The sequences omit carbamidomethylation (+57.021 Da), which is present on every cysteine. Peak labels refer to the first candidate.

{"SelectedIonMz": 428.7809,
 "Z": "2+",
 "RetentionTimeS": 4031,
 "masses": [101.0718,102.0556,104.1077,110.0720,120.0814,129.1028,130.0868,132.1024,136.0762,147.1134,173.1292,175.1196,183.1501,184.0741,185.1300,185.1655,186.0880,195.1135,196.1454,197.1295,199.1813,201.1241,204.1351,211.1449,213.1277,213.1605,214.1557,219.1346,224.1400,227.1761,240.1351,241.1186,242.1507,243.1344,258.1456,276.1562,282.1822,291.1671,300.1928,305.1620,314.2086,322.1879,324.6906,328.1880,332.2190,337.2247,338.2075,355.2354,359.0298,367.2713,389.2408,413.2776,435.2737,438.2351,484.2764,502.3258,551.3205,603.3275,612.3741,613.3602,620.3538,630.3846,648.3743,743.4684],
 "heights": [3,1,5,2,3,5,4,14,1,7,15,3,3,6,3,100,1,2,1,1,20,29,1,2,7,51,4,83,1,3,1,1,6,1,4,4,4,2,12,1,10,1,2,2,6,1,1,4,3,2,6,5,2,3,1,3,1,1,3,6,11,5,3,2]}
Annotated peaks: 147.11 = y1 +K; 276.16 = y2 +E; 389.24 = y3 +L; 502.33 = y4 +I; 630.38 = y5 +Q; 743.47 = y6 +L; 227.18 = b2 +LL; 355.24 = b3 +Q; 129.10 = y1-H2O; 130.09 = y1-NH3; 258.15 = y2-H2O; 612.37 = y5-H2O; 613.36 = y5-NH3; 337.22 = b3-H2O; 338.21 = b3-NH3; 199.18 = a2; 101.07 = immonium Q; 102.06 = immonium E
Peptide call: LLQILEK [tentative, 60%]; LIQILEK [doubtful, 30%]
Observed mass: 855.547 Da

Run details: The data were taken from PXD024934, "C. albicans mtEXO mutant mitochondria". The sample material stems from Candida albicans. Digested with trypsin. Fragmentation: HCD; instrument: LTQ Orbitrap Elite.